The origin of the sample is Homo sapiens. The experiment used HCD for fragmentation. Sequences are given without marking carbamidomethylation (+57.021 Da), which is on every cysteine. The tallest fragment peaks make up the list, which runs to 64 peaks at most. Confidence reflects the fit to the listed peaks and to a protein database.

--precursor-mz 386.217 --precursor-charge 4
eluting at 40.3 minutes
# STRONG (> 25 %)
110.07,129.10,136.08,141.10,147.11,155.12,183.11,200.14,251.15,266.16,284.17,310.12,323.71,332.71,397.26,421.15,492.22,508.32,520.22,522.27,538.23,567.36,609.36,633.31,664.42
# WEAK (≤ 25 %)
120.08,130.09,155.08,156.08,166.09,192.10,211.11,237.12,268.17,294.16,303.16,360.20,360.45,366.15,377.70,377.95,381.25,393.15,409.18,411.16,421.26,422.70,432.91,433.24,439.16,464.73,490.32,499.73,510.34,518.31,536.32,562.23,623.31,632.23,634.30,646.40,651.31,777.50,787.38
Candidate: NIEDGHVLPGLIHK (99%)
Monoisotopic mass: 1540.8362 Da; Source protein: GDP-L-fucose synthase (GFUS, Q13630); Location: 181-194; Species: Homo sapiens; Measured neutral mass: 1540.839 Da
Fragment ions: 147.11 -> y1; 284.17 -> y2; 397.26 -> y3; 510.34 -> y4; 567.36 -> y5; 664.42 -> y6; 332.71 -> y6++; 777.50 -> y7; 129.10 -> y1-H2O; 130.09 -> y1-NH3; 266.16 -> y2-H2O; 211.11 -> b2-NH3; 200.14 -> a2; 268.17 -> internal LPG; 294.16 -> internal GHV; 310.12 -> internal DGH; 381.25 -> internal LPGL; 409.18 -> internal DGHV; 421.26 -> internal GLIH; 439.16 -> internal EDGH; 518.31 -> internal PGLIH; 110.07 -> Imm-H